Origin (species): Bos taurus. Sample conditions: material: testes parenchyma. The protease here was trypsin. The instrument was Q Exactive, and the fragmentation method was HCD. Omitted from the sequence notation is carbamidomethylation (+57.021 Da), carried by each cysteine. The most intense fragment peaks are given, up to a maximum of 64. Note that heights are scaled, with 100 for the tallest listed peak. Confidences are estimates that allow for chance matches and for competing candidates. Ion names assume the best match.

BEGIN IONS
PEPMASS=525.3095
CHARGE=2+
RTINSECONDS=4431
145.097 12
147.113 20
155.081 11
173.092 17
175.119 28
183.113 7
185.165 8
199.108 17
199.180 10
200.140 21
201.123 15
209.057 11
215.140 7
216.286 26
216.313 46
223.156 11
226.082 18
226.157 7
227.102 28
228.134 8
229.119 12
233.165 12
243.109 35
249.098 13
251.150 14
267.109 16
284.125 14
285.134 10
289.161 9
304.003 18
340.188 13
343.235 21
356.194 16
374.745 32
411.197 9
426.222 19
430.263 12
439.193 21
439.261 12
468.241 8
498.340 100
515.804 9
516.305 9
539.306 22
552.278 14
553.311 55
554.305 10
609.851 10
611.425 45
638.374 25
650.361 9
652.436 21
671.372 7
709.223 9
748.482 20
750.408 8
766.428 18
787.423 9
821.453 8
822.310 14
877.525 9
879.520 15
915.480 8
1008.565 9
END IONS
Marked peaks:
mz,ion
175.12,y1
498.34,y4
611.43,y5
748.48,y6
374.75,y6++
877.53,y7
439.26,y7++
173.09,b2
439.19,b4
552.28,b5
430.26,y7-H2O++
155.08,b2-H2O
284.13,b3-H2O
145.10,a2
411.20,a4
516.31,parent-H2O++
Rank 1: TAEHLPLLR
Confidence in the match: 99%
Monoisotopic mass: 1048.6029 Da
Explained intensity: 33%
Bonds covered: 5 of 8
Organism: Bos taurus
Specificity: one end was not made by the enzyme